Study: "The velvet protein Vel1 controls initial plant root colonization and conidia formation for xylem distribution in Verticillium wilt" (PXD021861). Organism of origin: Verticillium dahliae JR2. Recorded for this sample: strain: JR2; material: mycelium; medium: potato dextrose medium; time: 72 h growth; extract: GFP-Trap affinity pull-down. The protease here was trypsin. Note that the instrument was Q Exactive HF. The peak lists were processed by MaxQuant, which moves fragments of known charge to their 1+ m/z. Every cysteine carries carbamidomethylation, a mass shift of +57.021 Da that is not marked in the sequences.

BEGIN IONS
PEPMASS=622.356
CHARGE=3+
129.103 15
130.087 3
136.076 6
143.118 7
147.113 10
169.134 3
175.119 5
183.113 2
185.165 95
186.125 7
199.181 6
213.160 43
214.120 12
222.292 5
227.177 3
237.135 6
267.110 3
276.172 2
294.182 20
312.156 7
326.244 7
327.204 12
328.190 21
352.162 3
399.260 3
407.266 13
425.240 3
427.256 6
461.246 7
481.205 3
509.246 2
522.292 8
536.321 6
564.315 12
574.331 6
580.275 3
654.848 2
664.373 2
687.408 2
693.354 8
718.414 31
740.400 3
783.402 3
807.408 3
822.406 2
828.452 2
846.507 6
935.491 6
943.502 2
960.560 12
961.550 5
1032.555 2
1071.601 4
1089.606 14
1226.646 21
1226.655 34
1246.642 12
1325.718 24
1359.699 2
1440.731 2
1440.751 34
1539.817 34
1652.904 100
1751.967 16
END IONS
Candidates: {"LVLVDVHENKPVDLFK": "99%"}
Calculated monoisotopic mass: 1864.0458 Da
Matched intensity: 76%
Bond coverage: 14 of 15
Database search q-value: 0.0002
Order taken from the database: P11-V12
Peaks accounted for: 129.103 y1-H2O | 130.087 y1-NH3 | 147.113 y1 | 185.165 a2 | 213.160 b2 | 237.135 int VH | 267.110 int HE | 276.172 y2-H2O | 294.182 y2 | 312.156 int PVD | 326.244 b3 | 328.190 int LVD | 352.162 int DVH | 407.266 y3 | 425.240 int PVDL | 427.256 int VLVD | 481.205 int DVHE | 509.246 int HENK | 522.292 y4 | 574.331 b10 2+ | 654.848 y11-NH3 2+ | 718.414 y6 | 846.507 y7 | 960.560 y8 | 1089.606 y9 | 1226.655 y10 | 1325.718 y11 | 1440.751 y12 | 1539.817 y13 | 1652.904 y14 | 1751.967 y15